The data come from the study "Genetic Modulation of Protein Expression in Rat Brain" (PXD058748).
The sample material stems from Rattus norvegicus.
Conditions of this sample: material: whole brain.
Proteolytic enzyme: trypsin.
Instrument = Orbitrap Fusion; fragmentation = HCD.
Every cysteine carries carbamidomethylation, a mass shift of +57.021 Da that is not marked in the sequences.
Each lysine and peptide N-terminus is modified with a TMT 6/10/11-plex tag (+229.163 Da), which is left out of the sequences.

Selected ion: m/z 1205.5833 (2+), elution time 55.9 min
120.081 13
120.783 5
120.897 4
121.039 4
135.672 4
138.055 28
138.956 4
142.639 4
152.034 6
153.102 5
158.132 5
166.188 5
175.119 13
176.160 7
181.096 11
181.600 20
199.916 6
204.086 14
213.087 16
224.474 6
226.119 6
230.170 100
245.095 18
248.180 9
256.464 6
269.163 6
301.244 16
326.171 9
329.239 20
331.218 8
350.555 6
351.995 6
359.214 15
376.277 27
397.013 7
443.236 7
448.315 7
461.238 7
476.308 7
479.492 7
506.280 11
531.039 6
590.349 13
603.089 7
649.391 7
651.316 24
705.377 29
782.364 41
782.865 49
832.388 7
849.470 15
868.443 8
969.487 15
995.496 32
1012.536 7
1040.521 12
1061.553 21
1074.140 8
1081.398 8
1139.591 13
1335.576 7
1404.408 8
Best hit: VFNDYTAVPDLYFENAM[Oxidation]R (99%)
PTMs: oxidation on M17; Chemical formula: C107[13C]4H161N24[15N]O33S; Calculated monoisotopic mass: 2409.1514 Da; Precursor mass error: +0.3 ppm; Matched intensity: 39%; Backbone bonds with an ion: 9 of 17; Source protein: Endothelin-converting enzyme 1 (Ece1, P42893); Protein positions: 511-528; Species: Rattus norvegicus
Annotation:
m/z 230.170: whole tag
m/z 995.496: y(8)-CH4SO
m/z 705.377: b(4)
m/z 329.239: b(1)
m/z 301.244: a(1)
m/z 969.487: b(6)
m/z 1139.591: b(8)
m/z 590.349: b(3)
m/z 175.119: y(1)
m/z 120.081: F immonium
m/z 1040.521: b(7)
m/z 326.171: int PDL
m/z 868.443: b(5)
m/z 443.236: y(4)-CH4SO
m/z 476.308: b(2)
m/z 1012.536: a(7)
m/z 448.315: a(2)